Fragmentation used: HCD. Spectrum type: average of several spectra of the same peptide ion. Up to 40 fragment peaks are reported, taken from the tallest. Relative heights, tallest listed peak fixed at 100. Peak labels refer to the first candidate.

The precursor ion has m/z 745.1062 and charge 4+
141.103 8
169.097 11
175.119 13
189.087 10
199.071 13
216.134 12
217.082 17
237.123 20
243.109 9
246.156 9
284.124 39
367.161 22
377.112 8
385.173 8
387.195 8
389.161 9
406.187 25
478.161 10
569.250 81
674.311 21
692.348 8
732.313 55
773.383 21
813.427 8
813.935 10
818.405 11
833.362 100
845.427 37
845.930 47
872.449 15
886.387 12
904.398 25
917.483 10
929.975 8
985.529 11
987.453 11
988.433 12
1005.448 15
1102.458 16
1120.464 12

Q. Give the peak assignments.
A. 175.119 y1 +R | 246.156 y2 +A | 406.187 y3 +C(cam) | 569.250 y4 +Y | 732.313 y5 +Y | 833.362 y6 +T | 904.398 y7 +A | 1005.448 y8 +T | 1120.464 y9 +D | 217.082 b2 +DT | 674.311 b6 | 773.383 b7 +V | 387.195 b7^2+ | 872.449 b8 +V | 985.529 b9 +L | 845.427 b15^2+ | 389.161 y3-17 | 886.387 y7-18 | 1102.458 y9-18 | 199.071 b2-18 | 189.087 a2 | 141.103 internal-PA-28 | 169.097 internal-PA | 216.134 internal-SK | 243.109 internal-NQ | 284.124 internal-DPA | 377.112 internal-NM(ox)D | 385.173 internal-PADT | 478.161 internal-TNM(ox)D | 845.930 b15^2+ iso1

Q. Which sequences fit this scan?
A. {"DTSKNQVVLKVTNM(ox)DPADTATYYC(cam)AR": "near certain, 98%"}

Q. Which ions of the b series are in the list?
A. b2, b6, b7, b8, b9 and b15.